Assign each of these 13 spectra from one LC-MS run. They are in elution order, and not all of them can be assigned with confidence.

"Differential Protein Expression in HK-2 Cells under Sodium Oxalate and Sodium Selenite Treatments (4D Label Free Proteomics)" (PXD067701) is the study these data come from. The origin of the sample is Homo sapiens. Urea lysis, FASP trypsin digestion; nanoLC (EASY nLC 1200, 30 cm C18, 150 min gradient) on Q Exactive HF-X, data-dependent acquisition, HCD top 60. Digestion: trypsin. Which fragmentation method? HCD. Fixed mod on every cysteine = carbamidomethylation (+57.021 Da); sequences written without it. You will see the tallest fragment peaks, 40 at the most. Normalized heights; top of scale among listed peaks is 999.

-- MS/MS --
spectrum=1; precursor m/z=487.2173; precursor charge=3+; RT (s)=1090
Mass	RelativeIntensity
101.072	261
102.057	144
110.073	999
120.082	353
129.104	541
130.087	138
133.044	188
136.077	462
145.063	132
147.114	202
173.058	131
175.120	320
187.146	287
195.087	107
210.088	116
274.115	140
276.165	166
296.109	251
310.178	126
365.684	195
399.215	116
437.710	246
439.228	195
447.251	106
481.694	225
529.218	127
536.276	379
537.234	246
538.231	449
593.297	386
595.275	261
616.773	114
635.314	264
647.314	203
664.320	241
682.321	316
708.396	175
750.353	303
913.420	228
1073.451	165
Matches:
1) DGTICYDSTHYK, high
Precursor error: +14.7 ppm
Protein: Aldo-keto reductase family 1 member A1 (AKR1A1, P14550)
Protein positions: 130-141
Order not shown by the fragments: D1-G2, T3-I4, S8-H10
Fragment ions: 110.073 -> imm(H) | 129.104 -> y1-H2O | 130.087 -> y1-NH3 | 133.044 -> imm(C(cam)) | 136.077 -> imm(Y) | 145.063 -> a2 | 147.114 -> y1 | 173.058 -> b2 | 310.178 -> y2 | 529.218 -> b5-H2O | 537.234 -> y8 2+ | 635.314 -> y5 | 750.353 -> y6 | 913.420 -> y7 | 1073.451 -> y8

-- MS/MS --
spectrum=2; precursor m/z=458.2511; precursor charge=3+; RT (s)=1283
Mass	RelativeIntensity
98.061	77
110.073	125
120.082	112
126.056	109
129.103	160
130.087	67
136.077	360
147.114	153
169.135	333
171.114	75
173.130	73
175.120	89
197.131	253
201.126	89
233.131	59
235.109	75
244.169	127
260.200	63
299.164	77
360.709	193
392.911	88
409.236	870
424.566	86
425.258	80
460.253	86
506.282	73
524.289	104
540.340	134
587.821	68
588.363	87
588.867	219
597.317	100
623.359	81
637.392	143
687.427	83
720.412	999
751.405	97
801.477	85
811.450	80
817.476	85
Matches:
1) TPYTVTLHGEVR, fairly high
Precursor error: +12.2 ppm
Protein: Tenascin (TNC, P24821)
Protein positions: 1320-1331
Order not shown by the fragments: T4-V5, T6-L7, G9-V11
Fragment ions: 110.073 -> imm(H) | 136.077 -> imm(Y) | 171.114 -> a2 | 175.120 -> y1 | 299.164 -> y5 2+ | 424.566 -> y11 3+ | 460.253 -> y4 | 506.282 -> y9 2+ | 587.821 -> y10 2+ | 597.317 -> y5 | 811.450 -> y7

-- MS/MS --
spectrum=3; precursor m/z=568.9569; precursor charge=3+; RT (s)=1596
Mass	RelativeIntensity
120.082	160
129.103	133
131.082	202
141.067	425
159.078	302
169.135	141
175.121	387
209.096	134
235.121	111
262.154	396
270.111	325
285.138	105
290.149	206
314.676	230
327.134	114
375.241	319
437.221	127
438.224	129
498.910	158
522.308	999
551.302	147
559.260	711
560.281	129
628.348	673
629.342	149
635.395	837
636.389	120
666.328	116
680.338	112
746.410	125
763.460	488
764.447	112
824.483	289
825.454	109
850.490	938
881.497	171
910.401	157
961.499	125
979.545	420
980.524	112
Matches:
1) IPHFTATADAFKDDR, low
Fragment ions: 120.082 -> imm(F) | 175.121 -> y1 | 290.149 -> y2 | 680.338 -> y5

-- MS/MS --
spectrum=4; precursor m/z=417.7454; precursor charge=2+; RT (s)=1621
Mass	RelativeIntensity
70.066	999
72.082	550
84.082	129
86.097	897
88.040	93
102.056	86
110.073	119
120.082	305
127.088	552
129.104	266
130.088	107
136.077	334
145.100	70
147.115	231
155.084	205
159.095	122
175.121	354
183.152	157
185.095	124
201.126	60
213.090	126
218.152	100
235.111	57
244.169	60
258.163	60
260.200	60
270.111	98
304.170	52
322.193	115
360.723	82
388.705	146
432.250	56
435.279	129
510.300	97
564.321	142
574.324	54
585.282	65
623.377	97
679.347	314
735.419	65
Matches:
1) VGFVVDAK, low
Fragment ions: 72.082 -> imm(V) | 84.082 -> imm(K-NH3) | 88.040 -> imm(D) | 120.082 -> imm(F) | 129.104 -> a2 | 130.088 -> y1-NH3 | 147.115 -> y1 | 201.126 -> y2-NH3 | 218.152 -> y2 | 304.170 -> b3 | 432.250 -> y4

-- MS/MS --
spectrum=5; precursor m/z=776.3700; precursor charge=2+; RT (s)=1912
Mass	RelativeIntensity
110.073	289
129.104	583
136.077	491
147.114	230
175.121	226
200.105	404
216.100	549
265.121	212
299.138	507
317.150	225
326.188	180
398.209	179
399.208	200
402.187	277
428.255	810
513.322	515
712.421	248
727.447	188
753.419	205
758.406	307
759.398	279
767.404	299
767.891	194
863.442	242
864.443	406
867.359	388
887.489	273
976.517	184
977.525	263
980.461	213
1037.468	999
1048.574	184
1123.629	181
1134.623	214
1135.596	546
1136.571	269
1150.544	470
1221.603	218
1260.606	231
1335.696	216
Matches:
1) GAAMALGICCAGTGNK, fairly high
Precursor error: +16.2 ppm
Protein: 26S proteasome non-ATPase regulatory subunit 1 (PSMD1, Q99460)
Protein positions: 651-666
Order not shown by the fragments: G1-A3, C9-N15
Fragment ions: 129.104 -> y1-H2O | 147.114 -> y1 | 200.105 -> b3 | 216.100 -> internal-GTG | 402.187 -> b5 | 867.359 -> y8 | 980.461 -> y9 | 1037.468 -> y10 | 1150.544 -> y11 | 1221.603 -> y12

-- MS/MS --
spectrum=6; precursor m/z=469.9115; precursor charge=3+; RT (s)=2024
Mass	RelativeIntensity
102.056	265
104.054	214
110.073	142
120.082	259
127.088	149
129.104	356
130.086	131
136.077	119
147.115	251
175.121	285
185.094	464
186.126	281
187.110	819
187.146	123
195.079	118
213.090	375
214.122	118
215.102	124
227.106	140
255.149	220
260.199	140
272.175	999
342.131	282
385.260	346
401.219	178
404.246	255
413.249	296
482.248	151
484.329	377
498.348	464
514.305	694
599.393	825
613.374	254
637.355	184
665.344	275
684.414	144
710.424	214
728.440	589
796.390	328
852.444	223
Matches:
1) DVNVQGPDWHLK, medium
Fragment ions: 110.073 -> imm(H) | 129.104 -> y1-H2O | 130.086 -> y1-NH3 | 147.115 -> y1 | 187.110 -> a2 | 215.102 -> b2 | 260.199 -> y2 | 852.444 -> y7

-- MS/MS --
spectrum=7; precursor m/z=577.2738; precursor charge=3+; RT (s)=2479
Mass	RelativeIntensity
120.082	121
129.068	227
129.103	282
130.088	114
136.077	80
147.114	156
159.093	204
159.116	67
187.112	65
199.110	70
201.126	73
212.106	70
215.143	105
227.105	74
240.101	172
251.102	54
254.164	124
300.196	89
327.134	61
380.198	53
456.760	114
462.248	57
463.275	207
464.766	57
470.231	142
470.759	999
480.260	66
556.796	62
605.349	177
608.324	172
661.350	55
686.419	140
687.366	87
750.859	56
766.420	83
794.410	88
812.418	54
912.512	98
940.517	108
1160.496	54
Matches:
1) DNDSWDYTKPYLGR, low
Fragment ions: 136.077 -> imm(Y) | 159.093 -> imm(W) | 556.796 -> y9 2+ | 605.349 -> y5 | 750.859 -> y12 2+

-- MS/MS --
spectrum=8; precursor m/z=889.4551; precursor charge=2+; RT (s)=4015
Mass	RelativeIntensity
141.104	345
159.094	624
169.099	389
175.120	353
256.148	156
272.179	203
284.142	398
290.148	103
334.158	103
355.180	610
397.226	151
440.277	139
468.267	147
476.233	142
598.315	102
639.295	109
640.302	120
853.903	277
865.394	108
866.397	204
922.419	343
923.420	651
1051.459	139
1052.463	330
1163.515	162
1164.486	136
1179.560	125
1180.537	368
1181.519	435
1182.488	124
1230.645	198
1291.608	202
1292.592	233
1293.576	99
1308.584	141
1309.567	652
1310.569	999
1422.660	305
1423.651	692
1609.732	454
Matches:
1) LSSAQADFNQLAELDR, low
Fragment ions: 175.120 -> y1 | 290.148 -> y2 | 1291.608 -> y11

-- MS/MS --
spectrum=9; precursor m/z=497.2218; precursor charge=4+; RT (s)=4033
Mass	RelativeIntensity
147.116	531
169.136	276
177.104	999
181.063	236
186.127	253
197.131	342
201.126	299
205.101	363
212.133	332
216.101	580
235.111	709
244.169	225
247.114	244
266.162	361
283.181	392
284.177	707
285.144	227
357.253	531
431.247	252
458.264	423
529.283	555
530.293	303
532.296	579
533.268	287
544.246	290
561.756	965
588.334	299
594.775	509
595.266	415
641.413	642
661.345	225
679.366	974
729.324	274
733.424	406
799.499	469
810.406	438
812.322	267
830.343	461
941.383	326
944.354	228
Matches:
1) SQMEHAMETMMFTFHK, fairly high
Precursor error: +13.9 ppm
Protein: Protein S100-A10 (S100A10, P60903)
Protein positions: 3-18
Order not shown by the fragments: S1-Q2, M3-M10
Fragment ions: 147.116 -> y1 | 216.101 -> b2 | 266.162 -> y2-H2O | 284.177 -> y2 | 431.247 -> y3 | 532.296 -> y4 | 679.366 -> y5 | 810.406 -> y6

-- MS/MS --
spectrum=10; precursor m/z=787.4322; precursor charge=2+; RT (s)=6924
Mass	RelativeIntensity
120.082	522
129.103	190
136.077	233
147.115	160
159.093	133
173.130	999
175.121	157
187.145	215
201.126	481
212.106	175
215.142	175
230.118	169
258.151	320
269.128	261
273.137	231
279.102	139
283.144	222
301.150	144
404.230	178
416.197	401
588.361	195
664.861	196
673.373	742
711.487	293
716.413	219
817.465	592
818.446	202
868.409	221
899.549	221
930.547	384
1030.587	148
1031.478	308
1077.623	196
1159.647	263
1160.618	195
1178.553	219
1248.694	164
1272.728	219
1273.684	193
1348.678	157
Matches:
1) DLPGNFLTQALTQR, high
Precursor error: +15.1 ppm
Protein: E3 UFM1-protein ligase 1 (UFL1, O94874)
Protein positions: 147-160
Order not shown by the fragments: D1-L2, G4-N5, Q9-L11, T12-Q13
Fragment ions: 120.082 -> imm(F) | 175.121 -> y1 | 201.126 -> a2 | 269.128 -> internal-PGN | 404.230 -> y3 | 416.197 -> internal-PGNF | 664.861 -> y12-NH3 2+ | 673.373 -> y12 2+ | 716.413 -> y6 | 817.465 -> y7 | 930.547 -> y8 | 1077.623 -> y9 | 1248.694 -> y11

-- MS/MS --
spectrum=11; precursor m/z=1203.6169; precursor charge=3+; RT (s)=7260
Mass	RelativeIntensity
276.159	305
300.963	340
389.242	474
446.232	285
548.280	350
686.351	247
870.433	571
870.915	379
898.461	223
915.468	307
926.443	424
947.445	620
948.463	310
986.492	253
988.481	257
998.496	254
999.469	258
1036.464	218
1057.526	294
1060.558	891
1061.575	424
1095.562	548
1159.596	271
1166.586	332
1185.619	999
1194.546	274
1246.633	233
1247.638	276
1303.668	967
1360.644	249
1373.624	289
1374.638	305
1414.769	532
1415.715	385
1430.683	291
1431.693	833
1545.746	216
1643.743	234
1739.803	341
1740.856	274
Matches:
1) VTITNCLLMNSVTVEEGSNIQGSVICNNAVIEK isolated at M+2, low
Fragment ions: 276.159 -> y2 | 389.242 -> y3 | 898.461 -> b8-NH3 | 947.445 -> y8 | 1060.558 -> y9 | 1159.596 -> y10 | 1246.633 -> y11 | 1247.638 -> y11 13C | 1303.668 -> y12 | 1430.683 -> b13-NH3 | 1431.693 -> b13-NH3 13C

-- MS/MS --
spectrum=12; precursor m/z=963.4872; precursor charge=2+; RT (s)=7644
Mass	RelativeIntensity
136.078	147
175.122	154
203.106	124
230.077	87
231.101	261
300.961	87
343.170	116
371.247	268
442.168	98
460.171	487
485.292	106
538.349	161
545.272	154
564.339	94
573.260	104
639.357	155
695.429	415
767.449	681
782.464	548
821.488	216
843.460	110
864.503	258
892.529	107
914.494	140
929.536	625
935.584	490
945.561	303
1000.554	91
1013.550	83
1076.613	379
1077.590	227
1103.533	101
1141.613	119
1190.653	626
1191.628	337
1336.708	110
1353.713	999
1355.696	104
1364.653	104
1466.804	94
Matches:
1) TENDIYNFFSPLNPVR, high
Precursor error: +14.5 ppm
Order not shown by the fragments: T1-E2, N3-D4, P11-L12, P14-V15
Fragment ions: 136.078 -> imm(Y) | 175.122 -> y1 | 203.106 -> a2 | 231.101 -> b2 | 343.170 -> internal-NDI | 371.247 -> y3 | 442.168 -> b4-H2O | 460.171 -> b4 | 485.292 -> y4 | 573.260 -> b5 | 695.429 -> y6 | 782.464 -> y7 | 929.536 -> y8 | 1076.613 -> y9 | 1190.653 -> y10 | 1353.713 -> y11 | 1466.804 -> y12

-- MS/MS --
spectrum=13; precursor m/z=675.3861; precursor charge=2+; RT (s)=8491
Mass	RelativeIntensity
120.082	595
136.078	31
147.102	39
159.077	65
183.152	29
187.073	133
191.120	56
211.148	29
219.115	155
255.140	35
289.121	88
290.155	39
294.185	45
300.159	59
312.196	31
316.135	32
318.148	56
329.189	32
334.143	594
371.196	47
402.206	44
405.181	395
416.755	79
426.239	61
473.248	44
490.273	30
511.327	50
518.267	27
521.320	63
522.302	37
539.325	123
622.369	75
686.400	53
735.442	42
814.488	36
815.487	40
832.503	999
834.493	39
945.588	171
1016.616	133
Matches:
1) DAFALPLTNLFK, high
Precursor error: +13.7 ppm
Protein: Exportin-2 (CSE1L, P55060)
Protein positions: 178-189
Order not shown by the fragments: D1-A2, T8-L10, F11-K12
Fragment ions: 120.082 -> imm(F) | 159.077 -> a2 | 183.152 -> internal-LP-CO | 187.073 -> b2 | 191.120 -> internal-AF-CO | 211.148 -> internal-LP | 219.115 -> internal-AF | 290.155 -> internal-AFA | 294.185 -> y2 | 312.196 -> internal-PLT | 316.135 -> b3-H2O | 334.143 -> b3 | 405.181 -> b4 | 416.755 -> y7 2+ | 426.239 -> internal-PLTN | 490.273 -> a5 | 518.267 -> b5 | 539.325 -> internal-PLTNL | 622.369 -> y5 | 735.442 -> y6 | 814.488 -> y7-H2O | 832.503 -> y7 | 945.588 -> y8 | 1016.616 -> y9